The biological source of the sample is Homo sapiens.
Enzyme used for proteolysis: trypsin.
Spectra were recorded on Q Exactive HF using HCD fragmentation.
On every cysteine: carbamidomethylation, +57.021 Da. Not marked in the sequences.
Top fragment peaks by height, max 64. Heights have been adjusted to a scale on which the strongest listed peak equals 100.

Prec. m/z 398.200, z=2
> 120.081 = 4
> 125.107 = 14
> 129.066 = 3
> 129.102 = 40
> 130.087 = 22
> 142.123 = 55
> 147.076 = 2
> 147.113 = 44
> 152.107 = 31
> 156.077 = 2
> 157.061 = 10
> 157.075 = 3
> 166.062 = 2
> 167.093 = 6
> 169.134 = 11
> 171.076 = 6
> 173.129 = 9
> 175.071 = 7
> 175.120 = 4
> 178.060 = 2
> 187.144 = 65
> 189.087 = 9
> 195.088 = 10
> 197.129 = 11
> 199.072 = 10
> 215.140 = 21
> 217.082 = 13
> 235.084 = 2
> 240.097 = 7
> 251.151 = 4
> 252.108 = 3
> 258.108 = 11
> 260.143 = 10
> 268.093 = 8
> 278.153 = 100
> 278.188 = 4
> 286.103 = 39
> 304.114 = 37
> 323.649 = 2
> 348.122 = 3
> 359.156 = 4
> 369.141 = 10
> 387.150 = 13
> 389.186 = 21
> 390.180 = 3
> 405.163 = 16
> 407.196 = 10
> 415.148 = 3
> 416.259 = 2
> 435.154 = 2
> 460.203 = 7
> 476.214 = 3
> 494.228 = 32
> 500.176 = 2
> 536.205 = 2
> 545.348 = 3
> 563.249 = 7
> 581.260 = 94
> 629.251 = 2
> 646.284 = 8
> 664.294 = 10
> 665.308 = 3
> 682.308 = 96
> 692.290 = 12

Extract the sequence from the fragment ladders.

The precursor at m/z 398.200, charge 2+, has a neutral mass of 794.385 Da.

y series, read from the C-terminus, starting from water plus a proton (19.018):
y1 147.113: +128.095 = K
y2 278.153: +131.040 = M
y3 407.196: +129.043 = E
y4 494.228: +87.032 = S
y5 581.260: +87.032 = S
y6 682.308: +101.048 = T
What remains between the final y ion and the whole peptide (MH+)? 113.08 = L/I

The spectrum matches LTSSEMK, whose calculated mass is 794.384 Da. These steps cannot tell L from I.

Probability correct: 99%
Assigned peaks: 147.113 -> y1 +K, 278.153 -> y2 +M, 407.196 -> y3 +E, 494.228 -> y4 +S, 581.260 -> y5 +S, 682.308 -> y6 +T, 215.140 -> b2 +LT, 129.102 -> y1-H2O, 130.087 -> y1-NH3, 260.143 -> y2-H2O, 389.186 -> y3-H2O, 476.214 -> y4-H2O, 563.249 -> y5-H2O, 664.294 -> y6-H2O, 197.129 -> b2-H2O, 187.144 -> a2, 147.076 -> internal SS-CO, 157.061 -> internal SS-H2O, 171.076 -> internal TS-H2O, 175.071 -> internal SS, 189.087 -> internal TS, 199.072 -> internal SE-H2O, 217.082 -> internal SE, 286.103 -> internal SSE-H2O, 304.114 -> internal SSE, 348.122 -> internal SEM, 405.163 -> internal TSSE, 435.154 -> internal SSEM